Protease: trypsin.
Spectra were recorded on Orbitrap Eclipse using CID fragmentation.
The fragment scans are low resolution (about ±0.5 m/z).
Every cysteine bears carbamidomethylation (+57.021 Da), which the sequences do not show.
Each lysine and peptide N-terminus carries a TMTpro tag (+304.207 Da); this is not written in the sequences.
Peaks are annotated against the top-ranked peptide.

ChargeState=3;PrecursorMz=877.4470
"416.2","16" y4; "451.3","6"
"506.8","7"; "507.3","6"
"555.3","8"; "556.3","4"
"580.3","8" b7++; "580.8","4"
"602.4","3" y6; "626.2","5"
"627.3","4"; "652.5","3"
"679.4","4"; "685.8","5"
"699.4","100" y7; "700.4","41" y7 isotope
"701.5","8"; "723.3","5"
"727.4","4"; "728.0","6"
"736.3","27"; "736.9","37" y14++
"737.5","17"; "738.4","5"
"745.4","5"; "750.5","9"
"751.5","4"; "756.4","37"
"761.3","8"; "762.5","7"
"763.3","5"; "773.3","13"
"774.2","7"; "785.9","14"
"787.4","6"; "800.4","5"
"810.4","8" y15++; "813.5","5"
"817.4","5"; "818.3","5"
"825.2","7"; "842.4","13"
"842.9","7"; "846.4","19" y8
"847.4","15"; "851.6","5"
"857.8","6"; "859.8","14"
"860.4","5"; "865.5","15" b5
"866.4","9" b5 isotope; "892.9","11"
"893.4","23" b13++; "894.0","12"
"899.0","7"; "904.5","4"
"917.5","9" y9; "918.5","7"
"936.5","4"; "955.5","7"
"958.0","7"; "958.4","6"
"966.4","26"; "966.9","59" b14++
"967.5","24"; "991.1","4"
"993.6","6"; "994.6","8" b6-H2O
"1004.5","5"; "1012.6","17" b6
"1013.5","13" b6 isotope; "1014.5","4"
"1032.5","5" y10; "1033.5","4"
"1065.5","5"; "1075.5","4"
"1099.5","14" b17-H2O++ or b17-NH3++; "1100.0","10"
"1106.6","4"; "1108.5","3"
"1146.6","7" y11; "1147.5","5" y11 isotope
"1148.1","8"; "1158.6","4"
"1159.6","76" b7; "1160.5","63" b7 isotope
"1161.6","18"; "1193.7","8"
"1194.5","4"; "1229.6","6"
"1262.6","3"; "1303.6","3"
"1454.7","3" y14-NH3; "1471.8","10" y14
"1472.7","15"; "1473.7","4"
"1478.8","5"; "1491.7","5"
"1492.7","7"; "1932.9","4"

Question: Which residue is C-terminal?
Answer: Arginine [R].

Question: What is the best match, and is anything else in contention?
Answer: ASSWEFFPLDNDAFPSVGLAR, 99%

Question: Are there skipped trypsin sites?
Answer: None present.